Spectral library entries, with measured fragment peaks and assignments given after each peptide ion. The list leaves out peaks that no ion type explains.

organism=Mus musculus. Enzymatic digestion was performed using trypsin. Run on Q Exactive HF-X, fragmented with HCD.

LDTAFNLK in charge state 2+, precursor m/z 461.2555
74.060 4 T immonium
84.081 5 K-NH3 immonium
86.097 100 L/I immonium
120.081 11 F immonium
129.102 9 y1-H2O
147.113 10 y1
201.124 30 a2
229.118 27 b2
260.196 8 y2
312.154 3 b3-H2O
357.212 6 y3-NH3
374.237 16 y3
395.705 4 y7-H2O^2
521.311 13 y4
592.341 7 y5
693.395 15 y6
790.405 5 y7-H2O
808.412 9 y7
Certainty: 0.99